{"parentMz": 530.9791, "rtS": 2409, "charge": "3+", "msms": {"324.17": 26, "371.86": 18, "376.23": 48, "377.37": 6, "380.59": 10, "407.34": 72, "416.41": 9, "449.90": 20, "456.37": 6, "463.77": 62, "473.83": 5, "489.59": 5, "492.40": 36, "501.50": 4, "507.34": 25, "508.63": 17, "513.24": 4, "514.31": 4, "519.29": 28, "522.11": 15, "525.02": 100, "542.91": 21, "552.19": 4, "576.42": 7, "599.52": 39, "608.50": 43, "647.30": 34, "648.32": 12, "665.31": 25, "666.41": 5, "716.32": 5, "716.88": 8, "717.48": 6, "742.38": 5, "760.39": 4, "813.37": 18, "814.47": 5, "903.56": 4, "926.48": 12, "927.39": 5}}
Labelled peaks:
ion	m/z
y1	376.23
y2	507.34
y4	665.31
b2	514.31
b4	742.38
b4(2+)	371.86
b5	813.37
b5(2+)	407.34
b6	926.48
b6(2+)	463.77
b7(2+)	492.40
b8(2+)	542.91
b9(2+)	608.50
y4-H2O	647.30
y5-H2O	760.39
y6-H2O(2+)	416.41
y7-H2O(2+)	473.83
b9-H2O(2+) or a3	599.52
p-H2O(3+)	525.02
y1+i	377.37
y4+i	666.41
b5+i	814.47
b6+i	927.39
Leading candidate: (+229.16)-HFIDALGTMK(+229.16) 99%
PTMs: a TMT 6/10/11-plex tag on the N-terminus and a TMT 6/10/11-plex tag on K10
Formula: C67[13C]8H121N15[15N]2O18S
Calculated monoisotopic mass: 1589.9005 Da
Intensity explained: 77%
Species: Escherichia coli
Precursor neutral mass: 1589.915 Da

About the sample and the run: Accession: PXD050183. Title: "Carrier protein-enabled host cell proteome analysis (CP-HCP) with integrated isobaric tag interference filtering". The sample material stems from Escherichia coli. Recorded for this sample: strain: DH5-alpha; material: cell lysate digest; medium: LB broth. Protease: trypsin. Measured on Orbitrap Fusion (CID). Fragments were measured at unit resolution, so match them within 0.5 m/z.